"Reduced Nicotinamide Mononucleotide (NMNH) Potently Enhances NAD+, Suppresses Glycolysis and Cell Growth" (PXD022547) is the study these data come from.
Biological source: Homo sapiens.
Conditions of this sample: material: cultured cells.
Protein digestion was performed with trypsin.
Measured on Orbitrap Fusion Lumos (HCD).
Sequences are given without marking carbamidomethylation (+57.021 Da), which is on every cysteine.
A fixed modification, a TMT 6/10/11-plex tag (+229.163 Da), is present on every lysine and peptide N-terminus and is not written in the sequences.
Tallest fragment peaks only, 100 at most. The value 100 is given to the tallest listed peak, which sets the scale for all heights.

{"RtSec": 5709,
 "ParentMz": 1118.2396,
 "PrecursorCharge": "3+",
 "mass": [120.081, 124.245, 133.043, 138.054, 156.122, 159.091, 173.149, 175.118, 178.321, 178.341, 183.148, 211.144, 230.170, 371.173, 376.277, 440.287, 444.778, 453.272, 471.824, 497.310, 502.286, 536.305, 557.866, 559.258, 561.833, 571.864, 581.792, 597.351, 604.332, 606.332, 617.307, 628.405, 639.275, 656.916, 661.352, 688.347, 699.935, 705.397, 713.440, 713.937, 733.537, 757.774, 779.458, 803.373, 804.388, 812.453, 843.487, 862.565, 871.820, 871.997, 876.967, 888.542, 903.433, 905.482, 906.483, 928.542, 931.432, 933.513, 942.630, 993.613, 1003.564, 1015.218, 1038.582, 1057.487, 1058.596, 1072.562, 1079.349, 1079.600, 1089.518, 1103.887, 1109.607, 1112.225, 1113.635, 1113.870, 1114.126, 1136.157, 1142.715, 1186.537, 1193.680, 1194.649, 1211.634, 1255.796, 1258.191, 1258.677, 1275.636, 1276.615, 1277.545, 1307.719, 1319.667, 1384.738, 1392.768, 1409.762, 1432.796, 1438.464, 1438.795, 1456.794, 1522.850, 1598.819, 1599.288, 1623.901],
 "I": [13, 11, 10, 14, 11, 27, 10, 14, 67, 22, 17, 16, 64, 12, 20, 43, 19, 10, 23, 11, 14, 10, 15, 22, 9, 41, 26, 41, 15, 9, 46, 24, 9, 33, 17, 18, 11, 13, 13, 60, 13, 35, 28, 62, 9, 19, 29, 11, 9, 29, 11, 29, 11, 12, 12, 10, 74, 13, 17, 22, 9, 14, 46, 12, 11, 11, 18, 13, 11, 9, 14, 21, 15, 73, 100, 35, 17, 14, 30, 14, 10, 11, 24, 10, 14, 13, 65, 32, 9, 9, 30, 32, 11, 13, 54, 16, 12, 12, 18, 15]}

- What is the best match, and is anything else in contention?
    NTGDADQWCPLLETLTDAEMEKK (99%)

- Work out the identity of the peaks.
  imm. C(cam) 133.043, imm. W 159.091, cleaved tag 230.170, internal-CPL 371.173, y1 376.277, internal-PLLE 453.272, y4 2+ 497.310, b3 502.286, y5 2+ 561.833, y6 2+ 597.351, b4 617.307, b5 688.347, y8 2+ 705.397, y2 733.537, b6 803.373, y10 2+ 812.453, y3 862.565, y11 2+ 876.967, a7 903.433, b7 931.432, y12 2+ 933.513, y4 993.613, y14 2+ 1038.582, y15-H2O 2+ 1109.607, precursor-H2O 3+ 1112.225, y6 1193.680, y16 2+ 1211.634, b9 1277.545, y8 1409.762, y9 1522.850, y10 1623.901

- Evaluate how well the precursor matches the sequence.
  From the calculated m/z, 1118.2385, an error of +1.0 ppm follows.

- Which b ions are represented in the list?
  b3, b4, b5, b6, b7 and b9.

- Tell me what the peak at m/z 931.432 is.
  The signal at m/z 931.432 is annotated b7: the first 7 residues (NTGDADQ), charge 1+.

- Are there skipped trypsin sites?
  Uncut after K22; total 1.